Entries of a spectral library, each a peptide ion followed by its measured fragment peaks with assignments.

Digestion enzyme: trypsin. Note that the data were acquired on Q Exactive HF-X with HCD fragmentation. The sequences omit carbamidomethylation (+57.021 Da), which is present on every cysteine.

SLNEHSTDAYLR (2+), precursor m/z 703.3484
1) 110.073, 22.2 (H immonium)
2) 129.104, 20.8
3) 136.078, 9.2 (Y immonium)
4) 147.115, 11.2
5) 160.045, 7.3
6) 173.131, 51.1 (a2)
7) 175.122, 24.7 (y1)
8) 178.056, 10.5
9) 201.126, 26.7 (b2)
10) 202.085, 7.8
11) 213.163, 11.7
12) 215.143, 14.4
13) 216.102, 9.0 (int. NE-CO)
14) 242.152, 7.6
15) 244.097, 17.6 (int. NE)
16) 244.169, 6.6
17) 248.165, 15.3
18) 267.112, 7.4 (int. EH)
19) 276.022, 32.6
20) 294.033, 15.0
21) 300.934, 9.3
22) 315.170, 17.1 (b3)
23) 342.207, 20.1
24) 361.249, 10.0
25) 385.094, 31.8
26) 444.210, 11.0 (b4)
27) 451.272, 8.1 (y3)
28) 456.295, 12.1
29) 472.739, 13.2 (y8-H2O++)
30) 481.745, 48.6 (y8++)
31) 491.299, 15.0
32) 522.311, 53.7 (y4)
33) 536.254, 8.1
34) 537.264, 10.3 (y9-H2O++)
35) 546.267, 13.0 (y9++)
36) 551.259, 6.8
37) 553.281, 23.7 (a5)
38) 557.343, 9.4
39) 574.652, 9.4
40) 574.986, 11.6
41) 581.276, 25.4 (b5)
42) 585.277, 7.9
43) 586.266, 7.7
44) 594.283, 7.7 (y10-H2O++)
45) 594.780, 12.6 (y10-NH3++)
46) 603.290, 69.1 (y10++)
47) 637.337, 11.7 (y5)
48) 659.833, 9.2 (y11++)
49) 665.317, 21.9
50) 668.308, 11.0 (b6)
51) 670.891, 15.2
52) 685.334, 12.7
53) 686.342, 15.8
54) 694.345, 39.7 (prec-H2O++)
55) 694.841, 42.1 (prec-NH3++)
56) 738.387, 33.7 (y6)
57) 810.388, 40.2
58) 825.421, 100.0 (y7)
59) 861.973, 8.9
60) 884.384, 15.2 (b8)
61) 955.422, 6.7 (b9)
62) 962.483, 64.8 (y8)
63) 1091.529, 23.3 (y9)
64) 1205.573, 17.2 (y10)
Probability correct: 0.99

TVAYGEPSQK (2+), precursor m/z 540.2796
1) 101.073, 6.5 (Q immonium)
2) 102.057, 1.1 (E immonium)
3) 104.055, 1.3
4) 110.073, 2.9
5) 128.109, 3.0
6) 129.104, 9.3 (y1-H2O)
7) 130.051, 1.5
8) 130.088, 1.9 (y1-NH3)
9) 136.064, 2.2
10) 136.078, 9.8 (Y immonium)
11) 143.120, 1.3 (int. VA-CO)
12) 147.079, 2.1
13) 147.115, 4.3 (y1)
14) 155.120, 1.2
15) 171.115, 1.3 (int. VA)
16) 173.131, 100.0 (a2)
17) 175.122, 1.0
18) 183.079, 3.7
19) 187.074, 1.1 (int. GE)
20) 200.106, 11.7
21) 201.126, 41.9 (b2)
22) 204.137, 3.0
23) 207.115, 7.4
24) 217.417, 1.4
25) 221.095, 1.5 (int. YG)
26) 228.137, 1.7
27) 235.114, 2.5
28) 254.153, 1.2 (b3-H2O)
29) 258.111, 1.3
30) 258.148, 1.7 (y2-NH3)
31) 272.164, 12.4 (b3)
32) 275.175, 2.0 (y2)
33) 292.135, 1.5 (int. AYG)
34) 295.144, 1.9 (int. PSQ-H2O)
35) 299.177, 2.1
36) 300.923, 1.6
37) 313.155, 3.1 (int. PSQ)
38) 334.187, 1.3
39) 350.140, 1.0 (int. YGE)
40) 362.209, 1.8 (y3)
41) 390.212, 1.5
42) 404.702, 1.5 (y7++)
43) 421.177, 1.2 (int. AYGE)
44) 441.251, 3.4 (y4-H2O)
45) 442.232, 7.0 (y4-NH3)
46) 459.262, 29.9 (y4)
47) 486.312, 1.4
48) 487.314, 1.9
49) 490.757, 5.6
50) 531.284, 2.3
51) 588.304, 1.8 (y5)
52) 645.329, 20.8 (y6)
53) 654.330, 7.0
54) 733.324, 1.3
55) 744.419, 1.6
56) 745.423, 1.8
57) 746.392, 2.6
58) 765.366, 1.2
59) 782.391, 7.3
60) 808.394, 18.0 (y7)
61) 879.432, 50.3 (y8)
62) 881.455, 10.8
63) 883.449, 1.6
64) 915.530, 2.2
Probability correct: 0.99

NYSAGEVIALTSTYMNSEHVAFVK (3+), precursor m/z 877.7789
1) 117.072, 9.6
2) 120.083, 16.6 (F immonium)
3) 129.104, 8.8 (y1-H2O)
4) 130.088, 6.6 (y1-NH3)
5) 134.099, 15.8
6) 136.078, 31.7 (Y immonium)
7) 146.063, 7.0
8) 147.115, 13.6 (y1)
9) 160.079, 9.5
10) 187.111, 6.4
11) 199.184, 10.4
12) 205.102, 6.1
13) 227.179, 6.6
14) 233.096, 17.0
15) 244.169, 7.4
16) 250.122, 100.0 (a2)
17) 261.092, 9.5 (b2-NH3)
18) 278.117, 51.0 (b2)
19) 284.201, 6.2 (int. VIA)
20) 286.146, 9.0 (int. GEV)
21) 291.174, 78.2
22) 300.935, 18.6
23) 315.232, 41.9
24) 345.146, 6.0 (int. SAGE)
25) 347.140, 19.9 (b3-H2O)
26) 357.183, 6.4 (int. AGEV)
27) 365.152, 11.2 (b3)
28) 393.257, 10.7 (y3)
29) 418.179, 7.8 (b4-H2O)
30) 444.218, 8.9
31) 464.293, 16.4 (y4)
32) 470.271, 8.1
33) 608.829, 7.6
34) 700.425, 6.7 (y6)
35) 752.419, 7.5
36) 762.087, 9.4
37) 780.088, 14.3
38) 807.407, 10.3 (y14++)
39) 863.941, 8.1 (y15++)
40) 868.973, 6.7
41) 885.459, 7.4
42) 899.466, 10.9 (y8-NH3)
43) 901.477, 7.0
44) 916.498, 6.3 (y8)
45) 929.975, 14.4
46) 930.489, 6.6
47) 955.999, 12.9 (y17++)
48) 959.500, 6.1
49) 1003.511, 15.0
50) 1005.551, 6.7
51) 1030.551, 15.2 (y9)
52) 1065.536, 9.3
53) 1098.580, 6.7 (y20++)
54) 1158.662, 6.4
55) 1161.597, 14.9 (y10)
56) 1177.601, 8.3 (y22++)
57) 1324.653, 14.8 (y11)
58) 1325.678, 10.3
59) 1425.719, 8.4 (y12)
60) 1512.728, 16.9 (y13)
61) 1613.799, 17.8 (y14)
62) 1726.872, 9.3 (y15)
63) 1727.918, 7.0
64) 1797.920, 7.2 (y16)
Probability correct: 0.99

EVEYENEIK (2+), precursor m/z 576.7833
1) 101.050, 3.4
2) 102.057, 13.5 (a1)
3) 110.073, 8.8
4) 129.104, 79.7 (y1-H2O)
5) 130.088, 7.7 (y1-NH3)
6) 136.078, 22.4 (Y immonium)
7) 147.115, 15.8 (y1)
8) 158.094, 3.7
9) 175.122, 15.1
10) 183.115, 31.6
11) 184.110, 15.7
12) 186.088, 4.2
13) 198.127, 10.8
14) 201.126, 30.2 (a2)
15) 209.095, 42.5
16) 211.110, 12.0 (b2-H2O)
17) 225.138, 7.3
18) 226.122, 43.5
19) 229.122, 7.5 (b2)
20) 243.149, 30.2
21) 244.094, 3.9
22) 247.110, 7.1
23) 248.162, 4.0
24) 260.202, 6.1 (y2)
25) 265.121, 4.0
26) 288.207, 28.1
27) 302.151, 4.2
28) 340.151, 5.6 (b3-H2O)
29) 346.229, 4.3
30) 358.162, 4.4 (b3)
31) 371.173, 6.7
32) 388.203, 8.5
33) 389.187, 8.0
34) 406.214, 20.7
35) 417.251, 17.0
36) 461.256, 3.5
37) 484.218, 9.4
38) 503.286, 9.7 (y4)
39) 519.293, 10.6
40) 519.786, 5.6
41) 524.284, 21.0
42) 532.282, 12.1
43) 558.290, 3.9
44) 558.792, 4.4
45) 559.294, 6.7
46) 567.806, 16.5
47) 568.796, 3.8
48) 614.314, 3.4
49) 632.335, 15.3 (y5)
50) 645.366, 15.6
51) 646.359, 5.2
52) 647.230, 3.5
53) 741.322, 5.1
54) 746.414, 69.2
55) 748.408, 5.4
56) 795.399, 18.3 (y6)
57) 796.388, 5.2
58) 891.451, 4.4
59) 906.430, 7.1 (y7-H2O)
60) 907.419, 3.8 (y7-NH3)
61) 909.480, 100.0
62) 924.443, 16.1 (y7)
63) 925.430, 5.2
64) 967.434, 6.4
Probability correct: 0.99